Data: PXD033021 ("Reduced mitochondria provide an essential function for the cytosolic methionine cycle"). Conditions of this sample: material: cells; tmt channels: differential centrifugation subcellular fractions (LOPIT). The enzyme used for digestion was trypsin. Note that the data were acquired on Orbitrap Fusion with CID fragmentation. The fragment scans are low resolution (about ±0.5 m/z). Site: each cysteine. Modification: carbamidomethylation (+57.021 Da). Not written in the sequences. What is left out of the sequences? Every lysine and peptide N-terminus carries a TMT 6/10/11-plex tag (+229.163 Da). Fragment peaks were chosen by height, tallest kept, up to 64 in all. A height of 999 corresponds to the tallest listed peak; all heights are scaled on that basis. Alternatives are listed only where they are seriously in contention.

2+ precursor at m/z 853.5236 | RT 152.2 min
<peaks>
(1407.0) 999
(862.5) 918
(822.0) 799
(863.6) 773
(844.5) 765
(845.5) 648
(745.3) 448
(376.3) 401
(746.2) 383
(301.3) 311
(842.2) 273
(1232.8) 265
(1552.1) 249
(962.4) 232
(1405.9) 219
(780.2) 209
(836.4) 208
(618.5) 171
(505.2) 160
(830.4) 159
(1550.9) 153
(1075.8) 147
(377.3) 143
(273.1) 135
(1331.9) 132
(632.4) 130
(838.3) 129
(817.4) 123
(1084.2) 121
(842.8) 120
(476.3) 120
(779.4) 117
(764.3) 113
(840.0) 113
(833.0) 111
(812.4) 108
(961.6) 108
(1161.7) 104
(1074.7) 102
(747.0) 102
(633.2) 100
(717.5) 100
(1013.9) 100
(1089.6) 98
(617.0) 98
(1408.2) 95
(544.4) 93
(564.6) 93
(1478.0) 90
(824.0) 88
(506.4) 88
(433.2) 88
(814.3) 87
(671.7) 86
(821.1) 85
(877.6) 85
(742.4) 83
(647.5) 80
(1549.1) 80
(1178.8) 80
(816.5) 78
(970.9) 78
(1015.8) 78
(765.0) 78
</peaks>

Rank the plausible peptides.
APSFLVPFLEK
Match probability: 90%
Also possible: none

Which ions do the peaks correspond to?
273.1 [a1], 301.3 [b1], 376.3 [y1], 377.3 [y1 isotope], 505.2 [y2], 618.5 [y3], 632.4 [b4], 745.3 [b5], 816.5 [a6], 862.5 [y5], 961.6 [y6], 1074.7 [y7], 1405.9 [y10]

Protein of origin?
Gamma-tubulin complex component 2 (PAPYR_7875, A0ABQ8UE88), residues 253 to 263.